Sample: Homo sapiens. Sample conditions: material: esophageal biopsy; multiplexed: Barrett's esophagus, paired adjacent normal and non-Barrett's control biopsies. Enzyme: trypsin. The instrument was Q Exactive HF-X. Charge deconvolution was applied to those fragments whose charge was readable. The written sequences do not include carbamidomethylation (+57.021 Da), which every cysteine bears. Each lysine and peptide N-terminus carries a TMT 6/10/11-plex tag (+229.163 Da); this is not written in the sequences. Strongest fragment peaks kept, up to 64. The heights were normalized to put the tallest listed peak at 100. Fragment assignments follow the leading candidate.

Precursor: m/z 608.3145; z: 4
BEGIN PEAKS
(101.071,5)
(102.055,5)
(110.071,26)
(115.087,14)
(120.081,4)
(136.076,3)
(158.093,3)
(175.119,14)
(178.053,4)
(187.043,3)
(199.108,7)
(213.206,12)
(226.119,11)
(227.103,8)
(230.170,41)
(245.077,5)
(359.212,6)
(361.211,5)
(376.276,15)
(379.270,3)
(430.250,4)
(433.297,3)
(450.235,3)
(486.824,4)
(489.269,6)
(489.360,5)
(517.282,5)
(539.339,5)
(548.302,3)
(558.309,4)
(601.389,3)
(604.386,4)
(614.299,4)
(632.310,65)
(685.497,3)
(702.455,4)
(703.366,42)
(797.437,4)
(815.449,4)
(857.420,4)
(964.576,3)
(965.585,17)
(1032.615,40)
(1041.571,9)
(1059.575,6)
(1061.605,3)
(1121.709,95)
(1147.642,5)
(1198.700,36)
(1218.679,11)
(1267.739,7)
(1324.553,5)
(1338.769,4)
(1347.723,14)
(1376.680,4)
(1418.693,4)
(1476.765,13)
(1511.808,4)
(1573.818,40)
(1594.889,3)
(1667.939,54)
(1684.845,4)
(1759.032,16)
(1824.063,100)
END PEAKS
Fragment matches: 175.119 y1 | 1032.615 y7 | 1147.642 y8 | 1218.679 y9 | 1347.723 y10 | 1476.765 y11 | 1573.818 y12 | 359.212 b1 | 430.250 b2 | 517.282 b3 | 632.310 b4 | 857.420 b6 | 158.093 y1-NH3 | 1684.845 y13-NH3 | 614.299 b4-H2O | 101.071 immonium Q | 102.055 immonium E | 230.170 tag ion
Leading candidate: EASDPQPEEADGGLKSWR
Posterior probability: 99%
Mods: only the fixed ones
Formula: C99[13C]8H166N26[15N]2O36
Intensity explained: 32%
Backbone bonds with an ion: 11 of 17
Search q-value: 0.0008
Protein: F-actin-capping protein subunit alpha-1 (CAPZA1, P52907)
Protein positions: 104-121
Measured neutral mass: 2429.229 Da